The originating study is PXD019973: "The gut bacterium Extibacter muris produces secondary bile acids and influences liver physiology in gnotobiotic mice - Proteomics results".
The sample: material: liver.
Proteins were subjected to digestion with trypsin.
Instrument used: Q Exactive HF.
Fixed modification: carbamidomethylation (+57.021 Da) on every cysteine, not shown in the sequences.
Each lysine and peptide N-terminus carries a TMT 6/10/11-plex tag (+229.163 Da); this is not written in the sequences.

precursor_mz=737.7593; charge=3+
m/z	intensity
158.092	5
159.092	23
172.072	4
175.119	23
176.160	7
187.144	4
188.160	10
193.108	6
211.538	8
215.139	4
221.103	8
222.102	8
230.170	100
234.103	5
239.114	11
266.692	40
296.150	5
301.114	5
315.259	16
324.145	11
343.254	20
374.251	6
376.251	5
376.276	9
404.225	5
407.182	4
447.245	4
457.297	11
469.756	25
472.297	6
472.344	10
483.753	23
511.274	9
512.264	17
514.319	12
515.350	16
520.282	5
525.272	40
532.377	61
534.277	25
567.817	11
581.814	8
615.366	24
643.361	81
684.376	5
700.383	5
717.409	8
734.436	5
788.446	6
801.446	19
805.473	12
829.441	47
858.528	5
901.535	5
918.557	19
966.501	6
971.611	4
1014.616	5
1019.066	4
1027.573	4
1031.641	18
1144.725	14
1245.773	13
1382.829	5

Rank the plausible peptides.
INGEWHTIILASDKR - secure

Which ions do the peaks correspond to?
y1-NH3 158.092
imm W 159.092
int(NG) 172.072
y1 175.119
int(TI-CO) 187.144
int(TI) 215.139
int(HT-H2O) 221.103
cleaved tag 230.170
int(HT) 239.114
y2^2 266.692
int(WH-CO) 296.150
int(NGE) 301.114
a1 315.259
int(WH) 324.145
b1 343.254
b2 457.297
b6^2 483.753
b3 514.319
y2-NH3 515.350
b7-H2O^2 525.272
y2 532.377
b7^2 534.277
b8-H2O^2 581.814
a4 615.366
b4 643.361
y4-NH3 717.409
y4 734.436
y5-NH3 788.446
a5 801.446
y5 805.473
b5 829.441
y6-NH3 901.535
y6 918.557
b6 966.501
y7-NH3 1014.616
y7 1031.641
y8 1144.725
y9 1245.773
y10 1382.829

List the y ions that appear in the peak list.
y1, y2, y4, y5, y6, y7, y8, y9 and y10.

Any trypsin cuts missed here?
n = 1; after K14.